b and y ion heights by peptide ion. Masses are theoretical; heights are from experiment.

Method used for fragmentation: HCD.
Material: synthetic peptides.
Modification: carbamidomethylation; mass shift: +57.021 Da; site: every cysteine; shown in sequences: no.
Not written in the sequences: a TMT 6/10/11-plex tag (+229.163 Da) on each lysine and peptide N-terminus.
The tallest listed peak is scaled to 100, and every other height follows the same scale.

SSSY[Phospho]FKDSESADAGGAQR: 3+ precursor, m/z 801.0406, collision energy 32
175.1190; 30 (y1) | 317.2022; 19 (b1) | 404.2343; 6 (b2) | 431.2361; 3 (y4) |
488.2576; 6 (y5) | 559.2947; 100 (y6) | 619.8148; 12 (b6++) | 674.3217; 9 (y7) |
677.3282; 93 (b7++) | 720.8442; 6 (b8++) | 745.3588; 7 (y8) | 760.8787; 8 (y13++) |
785.3655; 30 (b9++) | 828.8816; 6 (b10++) | 832.3907; 17 (y9) | 834.4130; 4 (y14++) |
864.4001; 6 (b11++) | 921.9136; 86 (b12++) | 957.4321; 10 (b13++) | 985.9429; 5 (b14++) |
999.4438; 4 (y16++) | 1014.4536; 7 (b15++) | 1042.9598; 14 (y17++) | 1048.4653; 36 (y11) |
1049.9722; 10 (b16++) | 1114.0015; 23 (b17++) | 1163.4923; 5 (y12)

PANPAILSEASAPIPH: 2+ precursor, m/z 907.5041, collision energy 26
156.0768; 9 (y1) | 253.1295; 100 (y2) | 398.2601; 4 (b2) | 463.2664; 21 (y4) |
512.3030; 12 (b3) | 534.3035; 5 (y5) | 609.3558; 1 (b4) | 621.3355; 2 (y6) |
680.3929; 3 (b5) | 692.3726; 3 (y7) | 793.4769; 9 (b6) | 906.5610; 9 (b7) |
993.5930; 3 (b8) | 1021.5313; 1 (y10) | 1122.6356; 5 (b9) | 1193.6727; 5 (b10) |
1280.7048; 8 (b11) | 1302.7052; 4 (y13) | 1351.7419; 21 (b12) | 1561.8788; 27 (b14)

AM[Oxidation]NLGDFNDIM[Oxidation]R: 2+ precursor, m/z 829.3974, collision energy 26
175.1190; 38 (y1) | 301.2073; 38 (b1) | 435.2384; 88 (y3) | 562.2856; 12 (b3) |
675.3697; 25 (b4) | 811.3767; 88 (y6) | 847.4181; 100 (b6) | 983.4251; 12 (y8) |
1223.5564; 75 (b9) | 1336.6405; 12 (b10)

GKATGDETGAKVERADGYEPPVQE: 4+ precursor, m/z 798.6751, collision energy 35
148.0604; 5 (y1) | 276.1190; 17 (y2) | 358.2470; 1 (b3++) | 408.7708; 2 (b4++) |
472.2402; 6 (y4) | 494.7950; 14 (b6++) | 559.3163; 4 (b7++) | 568.6680; 2 (b11+++) |
569.2930; 60 (y5) | 601.6908; 1 (b12+++) | 609.8401; 2 (b8++) | 638.3509; 1 (b9++) |
644.7050; 3 (b13+++) | 673.8694; 2 (b10++) | 696.7387; 3 (b14+++) | 720.4178; 1 (b15+++) |
758.7601; 34 (b16+++) | 777.7672; 5 (b17+++) | 832.1217; 15 (b18+++) | 875.1359; 100 (b19+++) |
907.4868; 35 (b20+++) | 939.8377; 12 (b21+++) | 966.5539; 2 (b13++) | 972.8605; 19 (b22+++) |
988.5828; 5 (b6) | 1015.5467; 1 (b23+++) | 1117.6254; 1 (b7) | 1137.6365; 1 (b16++) |
1312.2002; 3 (b19++)